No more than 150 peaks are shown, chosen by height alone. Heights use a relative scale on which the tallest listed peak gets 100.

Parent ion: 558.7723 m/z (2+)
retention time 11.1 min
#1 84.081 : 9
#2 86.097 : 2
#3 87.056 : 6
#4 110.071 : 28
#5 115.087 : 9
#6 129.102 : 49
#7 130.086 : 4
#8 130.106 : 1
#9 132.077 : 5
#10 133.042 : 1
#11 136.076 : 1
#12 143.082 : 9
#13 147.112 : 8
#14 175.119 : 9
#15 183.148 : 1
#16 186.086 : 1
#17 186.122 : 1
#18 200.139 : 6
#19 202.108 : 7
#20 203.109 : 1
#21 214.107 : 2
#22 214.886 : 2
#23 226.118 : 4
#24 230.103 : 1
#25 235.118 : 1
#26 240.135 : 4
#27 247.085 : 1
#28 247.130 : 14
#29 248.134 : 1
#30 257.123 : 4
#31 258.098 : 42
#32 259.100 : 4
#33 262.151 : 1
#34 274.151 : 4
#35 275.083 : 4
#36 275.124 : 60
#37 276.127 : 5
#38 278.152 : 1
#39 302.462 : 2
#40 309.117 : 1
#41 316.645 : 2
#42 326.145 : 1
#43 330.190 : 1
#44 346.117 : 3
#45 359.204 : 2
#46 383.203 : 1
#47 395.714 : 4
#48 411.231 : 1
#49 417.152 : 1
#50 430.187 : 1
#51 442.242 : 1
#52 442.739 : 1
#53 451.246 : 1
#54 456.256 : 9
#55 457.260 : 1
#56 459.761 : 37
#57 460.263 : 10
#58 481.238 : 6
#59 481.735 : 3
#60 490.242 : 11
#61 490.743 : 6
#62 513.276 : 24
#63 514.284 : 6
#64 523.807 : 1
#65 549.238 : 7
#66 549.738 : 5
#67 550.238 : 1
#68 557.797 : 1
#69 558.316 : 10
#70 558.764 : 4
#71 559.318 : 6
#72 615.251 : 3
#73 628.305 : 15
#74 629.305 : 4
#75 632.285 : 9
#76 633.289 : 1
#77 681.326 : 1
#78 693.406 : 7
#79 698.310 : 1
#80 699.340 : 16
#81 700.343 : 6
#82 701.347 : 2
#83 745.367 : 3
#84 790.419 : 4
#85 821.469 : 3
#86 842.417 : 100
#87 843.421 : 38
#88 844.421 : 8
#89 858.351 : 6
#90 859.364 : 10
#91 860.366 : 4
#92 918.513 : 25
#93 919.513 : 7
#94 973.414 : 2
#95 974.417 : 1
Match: HHPIPC(+57.02)AER
How sure: high
Modified residues: carbamidomethylation on C6; Elemental formula: C47H73N17O13S; Error: +0.5 ppm; Share of listed intensity explained: 41%; Backbone bonds with an ion: 5 of 8; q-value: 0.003; Residues whose order the peaks leave open: P5-E8
Peak identities:
m/z 175.12: y1
m/z 632.29: y5
m/z 316.65: y5++
m/z 745.37: y6
m/z 842.42: y7
m/z 490.24: y8++
m/z 275.12: b2
m/z 615.25: y5-NH3
m/z 481.24: y8-H2O++
m/z 247.13: a2
m/z 86.10: immonium L/I
m/z 110.07: immonium H
m/z 133.04: immonium C(cam)
m/z 248.13: a2 13C
m/z 276.13: b2 13C
m/z 481.74: y8-H2O++ 13C
m/z 490.74: y8++ 13C
m/z 633.29: y5 13C
m/z 843.42: y7 13C
m/z 844.42: y7 13C2
Likely co-fragmented peptide: AANC(+57.02)ADGPPSR [z=2] - b2 143.08, b3 257.12, y2 262.15, y3 359.20, b4 417.15, y4 456.26, y5 513.28, y6 628.31, y7 699.34, y9 973.41

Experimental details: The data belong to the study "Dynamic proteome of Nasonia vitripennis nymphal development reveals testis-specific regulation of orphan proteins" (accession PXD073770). The sample derives from Nasonia vitripennis. Digestion enzyme: trypsin. The peptides were measured on Q Exactive HF.